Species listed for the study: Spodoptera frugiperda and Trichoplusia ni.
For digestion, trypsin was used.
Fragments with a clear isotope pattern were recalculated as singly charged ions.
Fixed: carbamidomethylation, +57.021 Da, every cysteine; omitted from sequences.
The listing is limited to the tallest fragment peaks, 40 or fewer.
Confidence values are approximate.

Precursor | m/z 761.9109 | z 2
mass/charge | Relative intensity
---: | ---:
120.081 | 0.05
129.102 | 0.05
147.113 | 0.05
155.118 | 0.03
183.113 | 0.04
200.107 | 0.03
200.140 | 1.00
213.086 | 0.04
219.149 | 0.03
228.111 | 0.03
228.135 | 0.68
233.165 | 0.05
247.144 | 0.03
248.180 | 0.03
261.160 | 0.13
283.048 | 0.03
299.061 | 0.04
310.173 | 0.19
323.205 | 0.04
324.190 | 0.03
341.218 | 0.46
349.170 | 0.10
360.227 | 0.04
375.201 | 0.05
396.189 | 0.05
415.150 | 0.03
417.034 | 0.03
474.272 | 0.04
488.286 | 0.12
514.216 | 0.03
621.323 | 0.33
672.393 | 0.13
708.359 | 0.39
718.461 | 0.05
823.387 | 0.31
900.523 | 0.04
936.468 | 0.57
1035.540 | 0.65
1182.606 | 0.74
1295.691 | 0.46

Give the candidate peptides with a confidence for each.
NILFVIN(deam)SPDVYK
Probability correct: 99%

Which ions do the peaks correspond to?
120.08	F immonium
129.10	y1-H2O
147.11	y1
200.14	a2
213.09	int. PD
219.15	int. FV-CO
228.14	b2
233.17	int. LF-CO
247.14	int. FV
261.16	int. LF
310.17	y2
323.21	b3-H2O
324.19	b3-NH3
341.22	b3
360.23	int. LFV
415.15	int. N(deam)SPD
488.29	b4
621.32	y5
708.36	y6
823.39	y7
936.47	y8
1035.54	y9
1182.61	y10
1295.69	y11